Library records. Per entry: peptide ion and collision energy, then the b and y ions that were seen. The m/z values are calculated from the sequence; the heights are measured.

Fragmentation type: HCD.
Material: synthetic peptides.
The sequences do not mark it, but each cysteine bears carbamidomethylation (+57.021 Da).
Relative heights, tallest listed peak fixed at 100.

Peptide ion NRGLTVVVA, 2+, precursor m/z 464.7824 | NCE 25
Mz:189.123; rel:27; ann:y2+ / Mz:288.192; rel:2; ann:y3+ / Mz:321.190; rel:7; ann:b6++
Mz:370.724; rel:20; ann:b7++ / Mz:420.259; rel:3; ann:b8++ / Mz:542.305; rel:3; ann:b5+
Mz:641.373; rel:45; ann:b6+ / Mz:740.441; rel:100; ann:b7+ / Mz:839.510; rel:3; ann:b8+

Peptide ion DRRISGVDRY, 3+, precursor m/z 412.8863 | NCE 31
Mz:182.081; rel:14; ann:y1+ / Mz:214.622; rel:36; ann:b3++ / Mz:338.182; rel:50; ann:y2+
Mz:343.191; rel:14; ann:b6++ / Mz:392.725; rel:29; ann:b7++ / Mz:450.238; rel:100; ann:b8++
Mz:453.209; rel:57; ann:y3+ / Mz:483.262; rel:14; ann:y8++ / Mz:552.278; rel:21; ann:y4+
Mz:609.299; rel:50; ann:y5+ / Mz:696.331; rel:36; ann:y6+

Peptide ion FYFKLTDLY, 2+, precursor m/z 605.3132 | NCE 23
Mz:182.081; rel:74; ann:y1+ / Mz:295.165; rel:12; ann:y2+ / Mz:311.139; rel:39; ann:b2+
Mz:410.192; rel:4; ann:y3+ / Mz:458.234; rel:8; ann:b7++ / Mz:511.240; rel:2; ann:y4+
Mz:514.776; rel:16; ann:b8++ / Mz:531.779; rel:2; ann:y8++ / Mz:586.302; rel:2; ann:b4+
Mz:624.324; rel:2; ann:y5+ / Mz:699.386; rel:6; ann:b5+ / Mz:752.419; rel:12; ann:y6+
Mz:800.434; rel:10; ann:b6+ / Mz:899.487; rel:100; ann:y7+ / Mz:915.461; rel:43; ann:b7+
Mz:1028.545; rel:82; ann:b8+ / Mz:1062.551; rel:13; ann:y8+

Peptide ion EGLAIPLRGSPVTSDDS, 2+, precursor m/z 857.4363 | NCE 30
Mz:187.071; rel:7; ann:b2+ / Mz:221.077; rel:9; ann:y2+ / Mz:300.155; rel:24; ann:b3+
Mz:371.193; rel:39; ann:b4+ / Mz:484.277; rel:10; ann:b5+ / Mz:524.183; rel:15; ann:y5+
Mz:615.802; rel:5; ann:y12++ / Mz:720.305; rel:11; ann:y7+ / Mz:994.568; rel:15; ann:b10+
Mz:1190.689; rel:17; ann:b12+ / Mz:1230.596; rel:100; ann:y12+ / Mz:1291.737; rel:8; ann:b13+
Mz:1343.680; rel:8; ann:y13+ / Mz:1414.717; rel:6; ann:y14+